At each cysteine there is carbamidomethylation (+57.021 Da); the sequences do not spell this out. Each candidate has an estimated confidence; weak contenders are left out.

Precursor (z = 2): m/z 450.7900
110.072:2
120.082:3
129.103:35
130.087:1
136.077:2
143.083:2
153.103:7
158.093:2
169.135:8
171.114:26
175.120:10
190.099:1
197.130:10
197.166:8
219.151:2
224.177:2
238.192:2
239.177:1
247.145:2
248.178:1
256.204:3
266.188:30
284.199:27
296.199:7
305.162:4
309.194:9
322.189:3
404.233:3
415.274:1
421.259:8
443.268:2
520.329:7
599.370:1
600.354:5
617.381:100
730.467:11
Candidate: (+42.01)-KIPVVFR
Confidence in the match: near certain
Lower-ranked matches: nothing close
Formula: C44H73N11O9 | Share of listed intensity explained: 81% | Bond coverage: 6 of 6 | Organism: Homo sapiens | Order not shown by the fragments: none
Identified fragments: 120.082: F immonium; 158.093: y1-NH3; 169.135: internal PV-CO; 171.114: b1; 175.120: y1; 197.130: internal PV; 219.151: internal VF-CO; 247.145: internal VF; 256.204: a2; 266.188: b2-H2O; 284.199: b2; 296.199: internal PVV; 305.162: y2-NH3; 309.194: y5^2; 322.189: y2; 404.233: y3-NH3; 421.259: y3; 443.268: internal PVVF; 520.329: y4; 600.354: y5-NH3; 617.381: y5; 730.467: y6

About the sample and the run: Organism(s): Homo sapiens. The digesting enzyme was trypsin. Fragmented using HCD.